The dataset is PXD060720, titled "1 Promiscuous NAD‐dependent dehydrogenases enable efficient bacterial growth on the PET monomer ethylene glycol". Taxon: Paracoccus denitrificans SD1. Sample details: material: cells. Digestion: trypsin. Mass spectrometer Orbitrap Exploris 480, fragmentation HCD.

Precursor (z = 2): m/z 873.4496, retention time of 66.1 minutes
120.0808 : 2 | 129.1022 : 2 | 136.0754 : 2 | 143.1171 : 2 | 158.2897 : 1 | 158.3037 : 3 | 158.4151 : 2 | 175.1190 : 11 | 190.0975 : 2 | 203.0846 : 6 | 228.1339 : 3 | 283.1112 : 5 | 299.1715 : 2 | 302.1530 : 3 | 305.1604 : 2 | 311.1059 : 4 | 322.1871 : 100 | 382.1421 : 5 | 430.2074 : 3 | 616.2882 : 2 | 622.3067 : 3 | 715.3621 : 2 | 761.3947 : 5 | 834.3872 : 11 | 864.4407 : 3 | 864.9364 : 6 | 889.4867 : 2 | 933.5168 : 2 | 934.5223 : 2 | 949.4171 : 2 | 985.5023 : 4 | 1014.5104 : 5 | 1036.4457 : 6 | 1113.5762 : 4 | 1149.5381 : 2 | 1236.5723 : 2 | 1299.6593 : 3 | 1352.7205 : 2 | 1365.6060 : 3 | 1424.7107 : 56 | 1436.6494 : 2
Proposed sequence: MAVQWVNRPNLDFR (prob. 99%)
Mods: none | Precursor mass error: +0.9 ppm | Share of listed intensity explained: 78% | Bonds covered: 8 of 13 | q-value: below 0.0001 | Source protein: Multifunctional fusion protein (cysC, A1BAB6)
Marked peaks: {"120.0808": "F immonium", "175.1190": "y1", "203.0846": "b2", "228.1339": "int VQ", "299.1715": "int AVQ", "302.1530": "b3", "305.1604": "y2-NH3", "322.1871": "y2", "430.2074": "b4", "616.2882": "b5", "715.3621": "b6", "761.3947": "y6", "864.4407": "prec-H2O 2+", "864.9364": "prec-NH3 2+", "985.5023": "b8", "1014.5104": "y8-NH3", "1113.5762": "y9-NH3", "1299.6593": "y10-NH3", "1424.7107": "b12"}